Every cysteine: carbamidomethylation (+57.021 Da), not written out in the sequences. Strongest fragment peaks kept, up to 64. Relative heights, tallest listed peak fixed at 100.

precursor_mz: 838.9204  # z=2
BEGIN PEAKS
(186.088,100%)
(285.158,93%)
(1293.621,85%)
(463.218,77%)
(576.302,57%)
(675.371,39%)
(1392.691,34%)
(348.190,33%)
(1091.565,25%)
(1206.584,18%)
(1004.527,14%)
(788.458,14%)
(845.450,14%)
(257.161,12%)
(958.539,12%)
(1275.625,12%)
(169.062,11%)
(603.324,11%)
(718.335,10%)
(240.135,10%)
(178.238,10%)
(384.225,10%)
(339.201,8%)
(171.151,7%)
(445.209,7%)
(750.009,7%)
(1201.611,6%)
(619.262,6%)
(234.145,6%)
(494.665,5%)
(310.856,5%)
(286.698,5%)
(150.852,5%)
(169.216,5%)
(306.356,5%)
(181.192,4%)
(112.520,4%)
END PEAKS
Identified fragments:
b(2)-NH3	169.06
b(2)	186.09
y(2)	234.15
a(3)	257.16
b(3)	285.16
y(4)	348.19
b(4)	384.23
y(5)-H2O	445.21
y(5)	463.22
y(6)	576.30
y(7)	675.37
y(8)	788.46
y(10)	1004.53
y(11)	1091.57
y(12)	1206.58
y(13)-H2O	1275.63
y(13)	1293.62
y(14)	1392.69
Peptide: ANVVSDSSEIVLN[+0.9840]GGSK
How sure: 0.99
Mods: deamidation on N13
Molecular formula: C69H117N19O29
Monoisotopic mass: 1675.8265 Da
Intensity explained: 82%
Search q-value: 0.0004
From protein: V-type proton ATPase 116 kDa subunit a 2 (vha-5, G5EEK9)
Species: Caenorhabditis elegans
Neutral mass: 1675.826 Da

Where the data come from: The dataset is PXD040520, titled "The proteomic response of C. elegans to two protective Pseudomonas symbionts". Sample species: Caenorhabditis elegans. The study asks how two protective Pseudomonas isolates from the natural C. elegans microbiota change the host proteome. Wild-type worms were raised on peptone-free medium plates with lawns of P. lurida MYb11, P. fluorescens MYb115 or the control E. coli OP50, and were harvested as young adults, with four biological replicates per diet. The sample: material: whole body; genotype: wild type; treatment: Pseudomonas lurida MYb11; time: 12 h post L4 (young adult); medium: peptone-free medium plates. Digestion enzyme: trypsin. Acquisition: HCD on Orbitrap Fusion Lumos.